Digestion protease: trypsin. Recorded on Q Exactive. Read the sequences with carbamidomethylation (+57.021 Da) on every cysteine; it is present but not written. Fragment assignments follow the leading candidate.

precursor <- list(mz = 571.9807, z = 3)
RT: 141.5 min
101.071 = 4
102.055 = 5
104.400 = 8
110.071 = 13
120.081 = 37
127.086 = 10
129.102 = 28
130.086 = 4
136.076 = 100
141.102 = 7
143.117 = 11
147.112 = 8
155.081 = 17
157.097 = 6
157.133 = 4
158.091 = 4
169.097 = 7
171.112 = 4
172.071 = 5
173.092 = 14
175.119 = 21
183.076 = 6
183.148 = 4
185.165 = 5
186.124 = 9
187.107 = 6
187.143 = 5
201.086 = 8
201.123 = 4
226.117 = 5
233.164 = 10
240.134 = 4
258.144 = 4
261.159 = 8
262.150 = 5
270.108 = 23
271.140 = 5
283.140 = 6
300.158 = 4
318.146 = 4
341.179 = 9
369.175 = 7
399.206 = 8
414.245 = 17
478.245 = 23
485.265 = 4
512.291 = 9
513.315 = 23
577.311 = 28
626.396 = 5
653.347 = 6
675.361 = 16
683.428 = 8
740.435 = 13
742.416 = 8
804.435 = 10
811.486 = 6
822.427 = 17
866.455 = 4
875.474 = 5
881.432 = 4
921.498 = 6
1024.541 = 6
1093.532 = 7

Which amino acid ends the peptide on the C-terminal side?
Arginine [R].

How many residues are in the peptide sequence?
The peptide has 18 residues.

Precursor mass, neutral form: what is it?
Taking the proton mass 1.00728 off the m/z and then multiplying by 3 gives 1712.920 Da.

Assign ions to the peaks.
y1-17 158.091, b2-17 169.097, y1 175.119, b2 186.124, GPA internal 226.117, LSG-18 internal 240.134, LSG internal 258.144, b3-18 283.140, DAI internal 300.158, y4-64 414.245, y4 478.245, b5 485.265, y5-64 513.315, y5 577.311, y6-64 626.396, b8 742.416, y8 804.435, b9-17 822.427, y9 875.474, b12 1024.541

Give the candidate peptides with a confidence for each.
GKDAILSGPAGGIVGM(ox)VR (very high, 99%)

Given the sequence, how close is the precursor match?
The error is -2.4 ppm, given a calculated m/z of 571.9821.

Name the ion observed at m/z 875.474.
m/z 875.474, ion y9, the last 9 residues (AGGIVGMVR), charge 1+.